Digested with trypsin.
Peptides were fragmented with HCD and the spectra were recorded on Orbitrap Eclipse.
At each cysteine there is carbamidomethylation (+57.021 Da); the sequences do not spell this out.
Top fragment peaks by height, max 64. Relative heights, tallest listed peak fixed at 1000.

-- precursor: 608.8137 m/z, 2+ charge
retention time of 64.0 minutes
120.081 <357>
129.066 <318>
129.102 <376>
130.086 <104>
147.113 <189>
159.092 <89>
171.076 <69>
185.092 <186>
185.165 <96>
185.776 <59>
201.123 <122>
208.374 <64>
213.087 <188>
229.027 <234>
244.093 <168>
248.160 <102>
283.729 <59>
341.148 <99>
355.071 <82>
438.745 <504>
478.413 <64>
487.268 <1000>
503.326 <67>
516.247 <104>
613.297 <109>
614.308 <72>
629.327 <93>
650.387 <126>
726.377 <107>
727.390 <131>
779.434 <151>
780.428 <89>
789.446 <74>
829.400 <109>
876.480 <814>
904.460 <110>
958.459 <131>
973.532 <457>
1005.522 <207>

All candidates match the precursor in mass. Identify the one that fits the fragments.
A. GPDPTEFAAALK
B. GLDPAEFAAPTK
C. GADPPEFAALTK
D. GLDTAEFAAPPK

C: GADPPEFAALTK. Ion matches (b and y): 1 for A, 2 for B, 12 for C and 1 for D.

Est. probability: 99%
Fragment ions: 147.113 -> y1, 248.160 -> y2, 503.326 -> y5, 650.387 -> y6, 779.434 -> y7, 876.480 -> y8, 438.745 -> y8^2, 973.532 -> y9, 487.268 -> y9^2, 129.066 -> b2, 244.093 -> b3, 341.148 -> b4, 129.102 -> y1-H2O, 130.086 -> y1-NH3, 185.092 -> internal DP-CO, 213.087 -> internal DP, 516.247 -> internal PEFAA, 613.297 -> internal PPEFAA, 629.327 -> internal PEFAAL, 120.081 -> imm(F)